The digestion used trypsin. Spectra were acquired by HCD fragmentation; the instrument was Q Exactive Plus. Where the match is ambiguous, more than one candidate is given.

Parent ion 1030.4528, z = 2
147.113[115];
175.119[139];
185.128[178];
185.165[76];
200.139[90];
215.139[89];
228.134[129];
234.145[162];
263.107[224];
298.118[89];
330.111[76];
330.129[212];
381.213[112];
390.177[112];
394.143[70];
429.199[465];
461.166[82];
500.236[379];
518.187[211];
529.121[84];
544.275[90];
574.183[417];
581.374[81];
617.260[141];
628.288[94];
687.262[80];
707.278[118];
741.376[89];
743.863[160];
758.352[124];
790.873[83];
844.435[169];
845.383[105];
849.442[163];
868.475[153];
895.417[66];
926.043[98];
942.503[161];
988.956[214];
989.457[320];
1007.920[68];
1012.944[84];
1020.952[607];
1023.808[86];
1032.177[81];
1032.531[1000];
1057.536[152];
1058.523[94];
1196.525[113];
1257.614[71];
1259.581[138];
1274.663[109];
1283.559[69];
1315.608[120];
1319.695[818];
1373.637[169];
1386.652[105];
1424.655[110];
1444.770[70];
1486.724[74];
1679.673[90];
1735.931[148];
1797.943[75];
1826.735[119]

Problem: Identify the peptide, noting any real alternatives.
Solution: C(nem)TEDINSDDLREYFSK
Probability: 99%

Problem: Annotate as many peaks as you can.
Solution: 574.183: b4, 1373.637: y11, 234.145: y2, 942.503: y7, 743.863: y12^2+, 1057.536: y8, 1259.581: y10, 1826.735: b14, 147.113: y1, 381.213: y3, 544.275: y4, 1679.673: b13, 687.262: b5, 330.111: b2, 1486.724: y12

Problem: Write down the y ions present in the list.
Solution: y1, y2, y3, y4, y7, y8, y10, y11 and y12.